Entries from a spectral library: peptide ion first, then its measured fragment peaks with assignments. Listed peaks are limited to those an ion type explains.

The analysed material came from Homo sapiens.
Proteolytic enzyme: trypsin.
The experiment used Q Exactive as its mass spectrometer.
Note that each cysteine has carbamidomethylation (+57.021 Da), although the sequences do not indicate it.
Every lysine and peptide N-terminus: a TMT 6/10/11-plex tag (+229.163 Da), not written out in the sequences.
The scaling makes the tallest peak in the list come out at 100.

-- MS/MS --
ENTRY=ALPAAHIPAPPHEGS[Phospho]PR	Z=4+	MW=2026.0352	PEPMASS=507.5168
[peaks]
#1 [110.071,100.0] = H immonium
#2 [653.417,48.7] = b5
#3 [272.171,35.1] = y2
#4 [414.290,32.0] = b2
#5 [582.380,31.3] = b4
#6 [230.170,21.5] = tag ion
#7 [395.742,19.8] = b6^2
#8 [301.207,15.6] = b1
#9 [175.119,14.8] = y1
#10 [761.367,12.6] = y7-H3PO4
#11 [625.422,10.6] = a5
#12 [527.257,10.2] = y5-H3PO4
#13 [429.714,10.1] = y8-H3PO4^2
#14 [398.214,8.5] = y4-H3PO4
#15 [332.661,8.0] = y6-H3PO4^2
#16 [169.097,8.0] = int(PA)
#17 [381.187,7.3] = y7-H3PO4^2
#18 [141.102,7.3] = int(PA-CO)
#19 [664.314,7.3] = y6-H3PO4
#20 [554.386,6.9] = a4
#21 [235.118,6.7] = int(PH)
#22 [223.155,6.5] = int(HI-CO)
#23 [452.283,6.0] = b7^2
#24 [386.296,5.5] = a2
#25 [858.418,5.2] = y8-H3PO4
#26 [536.328,5.0] = b9^2
#27 [273.212,3.8] = a1
#28 [511.345,3.8] = b3
#29 [267.108,3.3] = int(HE)
#30 [255.144,3.2] = y2-NH3
#31 [790.473,3.1] = b6
#32 [478.701,3.1] = y8^2
#33 [381.649,2.7] = y6^2
#34 [158.092,2.5] = y1-NH3
#35 [209.103,2.2] = int(AH)
#36 [195.112,2.0] = int(PP)
#37 [254.160,2.0] = y2-H2O
#38 [112.087,2.0] = R-NH3 immonium
#39 [1026.508,1.9] = y10-H3PO4
#40 [461.215,1.8] = int(PPHE)
#41 [181.108,1.8] = int(AH-CO)
#42 [251.150,1.8] = int(HI)
#43 [207.124,1.5] = int(PH-CO)
#44 [929.454,1.4] = y9-H3PO4
P(correct): 0.99